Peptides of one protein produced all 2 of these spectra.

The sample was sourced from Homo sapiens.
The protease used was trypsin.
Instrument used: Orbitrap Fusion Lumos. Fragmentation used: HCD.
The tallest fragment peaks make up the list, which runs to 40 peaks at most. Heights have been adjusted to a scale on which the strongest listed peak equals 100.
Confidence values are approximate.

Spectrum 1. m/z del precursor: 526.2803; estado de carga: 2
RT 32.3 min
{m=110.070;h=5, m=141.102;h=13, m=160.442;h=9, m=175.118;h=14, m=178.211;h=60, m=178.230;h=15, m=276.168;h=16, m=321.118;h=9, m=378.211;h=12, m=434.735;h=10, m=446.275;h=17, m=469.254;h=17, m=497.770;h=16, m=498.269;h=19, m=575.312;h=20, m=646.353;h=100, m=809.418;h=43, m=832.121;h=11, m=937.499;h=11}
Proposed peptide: K[+114.0429]YAEAVTR
Match confidence: 99%
Fragment assignments:
646.353 → y6
809.418 → y7
575.312 → y5
446.275 → y4
276.168 → y2
175.118 → y1
378.211 → a2

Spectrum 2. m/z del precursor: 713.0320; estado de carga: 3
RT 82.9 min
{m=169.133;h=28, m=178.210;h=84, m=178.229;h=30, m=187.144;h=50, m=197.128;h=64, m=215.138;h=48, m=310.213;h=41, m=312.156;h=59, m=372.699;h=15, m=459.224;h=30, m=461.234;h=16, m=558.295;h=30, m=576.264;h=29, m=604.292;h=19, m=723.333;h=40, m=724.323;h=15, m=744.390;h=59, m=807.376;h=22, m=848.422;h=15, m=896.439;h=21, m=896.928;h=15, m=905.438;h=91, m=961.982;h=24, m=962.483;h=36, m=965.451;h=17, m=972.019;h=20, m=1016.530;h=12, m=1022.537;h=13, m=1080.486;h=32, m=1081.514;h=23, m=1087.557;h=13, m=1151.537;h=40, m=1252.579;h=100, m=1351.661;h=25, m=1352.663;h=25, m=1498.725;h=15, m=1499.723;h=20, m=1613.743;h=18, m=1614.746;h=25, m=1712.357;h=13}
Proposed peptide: ITLPVDFVTADK[+114.0429]FDENAK
Match confidence: 99%
Fragment assignments:
1252.579 → y10
905.438 → y15^2
197.128 → b2-18
312.156 → int. PVD
187.144 → a2
215.138 → b2
310.213 → b3-18
1151.537 → y9
723.333 → y6
962.483 → y16^2 isotope
1080.486 → y8
459.224 → int. PVDF
558.295 → int. PVDFV
576.264 → y5
1352.663 → y11 isotope
1614.746 → y13 isotope
1351.661 → y11
961.982 → y16^2
807.376 → y13^2
896.439 → y15-18^2
1499.723 → y12 isotope
1613.743 → y13
461.234 → y4
1498.725 → y12
896.928 → y15-17^2

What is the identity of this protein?
Phosphoglycerate kinase 1 (PGK1, P00558).

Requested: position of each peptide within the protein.
ITLPVDFVTADKFDENAK (280-297), KYAEAVTR (323-330).

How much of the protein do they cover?
6% of the sequence (26 out of 417 residues).